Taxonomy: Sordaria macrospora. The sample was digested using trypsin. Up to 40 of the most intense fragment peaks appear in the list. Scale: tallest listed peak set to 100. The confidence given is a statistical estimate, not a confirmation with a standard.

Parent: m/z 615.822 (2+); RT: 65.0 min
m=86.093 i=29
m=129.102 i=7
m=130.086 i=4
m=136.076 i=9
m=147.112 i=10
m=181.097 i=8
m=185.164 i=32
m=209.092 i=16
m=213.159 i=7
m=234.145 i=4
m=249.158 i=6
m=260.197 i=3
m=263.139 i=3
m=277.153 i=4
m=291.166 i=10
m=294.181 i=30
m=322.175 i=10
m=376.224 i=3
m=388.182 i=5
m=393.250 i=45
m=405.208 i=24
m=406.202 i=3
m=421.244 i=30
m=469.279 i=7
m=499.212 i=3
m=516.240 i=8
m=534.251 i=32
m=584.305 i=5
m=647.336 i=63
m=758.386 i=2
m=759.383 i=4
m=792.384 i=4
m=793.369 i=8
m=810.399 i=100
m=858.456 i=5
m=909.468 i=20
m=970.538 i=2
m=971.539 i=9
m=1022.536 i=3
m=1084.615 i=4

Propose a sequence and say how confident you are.
[Gln->pyro-Glu]-QPIVYIENGSK
Conf.: almost certain

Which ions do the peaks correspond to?
129.102 (y1-H2O) | 130.086 (y1-NH3) | 136.076 (imm. Y) | 147.112 (y1) | 181.097 (a2) | 185.164 (internal IV-CO) | 209.092 (b2) | 213.159 (internal IV) | 234.145 (y2) | 249.158 (internal YI-CO) | 263.139 (internal VY) | 277.153 (internal YI) | 291.166 (y3) | 294.181 (a3) | 322.175 (b3) | 376.224 (internal IVY) | 388.182 (y4-NH3) | 393.250 (a4) | 405.208 (y4) | 421.244 (b4) | 516.240 (y5-H2O) | 534.251 (y5) | 584.305 (b5) | 647.336 (y6) | 792.384 (y7-H2O) | 793.369 (y7-NH3) | 810.399 (y7) | 909.468 (y8)